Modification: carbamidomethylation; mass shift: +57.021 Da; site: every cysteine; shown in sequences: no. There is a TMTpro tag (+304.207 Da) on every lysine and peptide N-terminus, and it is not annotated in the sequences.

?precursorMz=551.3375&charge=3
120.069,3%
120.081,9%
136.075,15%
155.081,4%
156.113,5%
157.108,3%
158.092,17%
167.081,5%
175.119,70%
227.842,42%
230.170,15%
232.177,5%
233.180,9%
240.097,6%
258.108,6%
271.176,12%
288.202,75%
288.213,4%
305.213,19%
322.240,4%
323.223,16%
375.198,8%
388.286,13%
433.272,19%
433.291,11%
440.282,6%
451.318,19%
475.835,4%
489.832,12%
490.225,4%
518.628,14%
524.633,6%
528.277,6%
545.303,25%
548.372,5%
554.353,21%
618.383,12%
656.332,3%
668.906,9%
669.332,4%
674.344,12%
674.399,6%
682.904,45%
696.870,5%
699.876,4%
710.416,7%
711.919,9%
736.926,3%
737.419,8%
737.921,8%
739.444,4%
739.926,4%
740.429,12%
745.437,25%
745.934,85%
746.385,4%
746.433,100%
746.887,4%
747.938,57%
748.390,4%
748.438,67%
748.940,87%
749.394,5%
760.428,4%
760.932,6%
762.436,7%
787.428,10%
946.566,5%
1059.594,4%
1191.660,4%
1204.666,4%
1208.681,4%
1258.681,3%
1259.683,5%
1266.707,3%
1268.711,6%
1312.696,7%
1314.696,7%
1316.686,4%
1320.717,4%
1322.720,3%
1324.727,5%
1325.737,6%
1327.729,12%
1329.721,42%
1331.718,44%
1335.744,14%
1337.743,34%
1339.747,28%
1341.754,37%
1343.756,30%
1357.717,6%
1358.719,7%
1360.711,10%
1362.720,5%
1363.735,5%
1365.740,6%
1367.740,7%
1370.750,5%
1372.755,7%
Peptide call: QKIEQELR
Posterior probability: 99%
Modifications: only the fixed ones
Chemical formula: C60[13C]14H128N16[15N]4O21
Monoisotopic mass: 1650.9914 Da
Bond coverage: 7 of 7
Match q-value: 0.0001
Fragment annotation: 157.108 -> y1-H2O, 158.092 -> y1-NH3, 175.119 -> y1, 271.176 -> y2-NH3, 288.202 -> y2, 305.213 -> tag ion, 433.272 -> b1, 433.291 -> b2 2+, 489.832 -> b3 2+, 528.277 -> y4-NH3, 545.303 -> y4, 554.353 -> b4 2+, 618.383 -> b5 2+, 656.332 -> y5-H2O, 674.344 -> y5, 682.904 -> b6 2+, 739.444 -> b7 2+, 787.428 -> y6

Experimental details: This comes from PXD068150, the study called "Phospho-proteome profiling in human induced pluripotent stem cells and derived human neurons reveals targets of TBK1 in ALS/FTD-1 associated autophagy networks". organism=Homo sapiens. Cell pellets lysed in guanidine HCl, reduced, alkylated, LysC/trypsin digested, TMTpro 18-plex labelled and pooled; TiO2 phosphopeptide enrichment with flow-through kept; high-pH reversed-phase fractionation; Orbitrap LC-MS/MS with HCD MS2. Sample conditions: method: TMTpro 18-plex, Orbitrap HCD MS2. Protein cleavage by trypsin. Fragmentation: HCD.